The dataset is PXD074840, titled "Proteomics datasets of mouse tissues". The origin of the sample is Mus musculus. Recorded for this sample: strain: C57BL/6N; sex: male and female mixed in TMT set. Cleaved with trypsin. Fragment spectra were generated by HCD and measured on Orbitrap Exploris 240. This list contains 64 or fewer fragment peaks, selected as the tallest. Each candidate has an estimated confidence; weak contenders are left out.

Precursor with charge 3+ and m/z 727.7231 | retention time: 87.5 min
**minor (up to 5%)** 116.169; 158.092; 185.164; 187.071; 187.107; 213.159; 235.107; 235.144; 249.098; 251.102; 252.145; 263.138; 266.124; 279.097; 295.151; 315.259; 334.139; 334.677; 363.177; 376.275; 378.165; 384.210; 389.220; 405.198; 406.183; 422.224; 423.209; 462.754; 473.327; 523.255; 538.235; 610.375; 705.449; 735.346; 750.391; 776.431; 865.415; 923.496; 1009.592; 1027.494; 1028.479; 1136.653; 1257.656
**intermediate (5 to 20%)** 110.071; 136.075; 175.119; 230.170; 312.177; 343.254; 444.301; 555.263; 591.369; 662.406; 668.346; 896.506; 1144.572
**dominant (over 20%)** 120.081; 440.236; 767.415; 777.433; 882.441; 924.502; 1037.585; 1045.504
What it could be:
* [+229.1629]-ITFADFLVYDVLDQHR (confident)
Formula: C99[13C]4H154N23[15N]O28
Monoisotopic mass: 2180.1469 Da
Intensity explained: 94%
Bond coverage: 15 of 15
Protein match: Glutathione S-transferase Mu 6 (Gstm6, O35660)
Residues: 153-168
Species: Mus musculus
Measured neutral mass: 2180.147 Da
Labelled peaks:
ion	m/z
y1	175.119
y2	312.177
y3	440.236
y4	555.263
y5	668.346
y5++	334.677
y6	767.415
y6++	384.210
y7	882.441
y8	1045.504
y8++	523.255
y9	1144.572
y10	1257.656
b1	343.254
b2	444.301
b3	591.369
b4	662.406
b5	777.433
b6	924.502
b7	1037.585
b8	1136.653
y1-NH3	158.092
y2-NH3	295.151
y3-H2O	422.224
y3-NH3	423.209
y4-NH3	538.235
y6-NH3	750.391
y7-NH3	865.415
y8-H2O	1027.494
y8-NH3	1028.479
a1	315.259
a6	896.506
a7	1009.592
LV-CO internal	185.164
AD internal	187.071
LV internal	213.159
VY-CO internal	235.144
YD-CO internal	251.102
VY internal	263.138
QH internal	266.124
YD internal	279.097
FAD internal	334.139
VYD internal	378.165
immonium H	110.071
immonium F	120.081
immonium Y	136.075
cleaved tag	230.170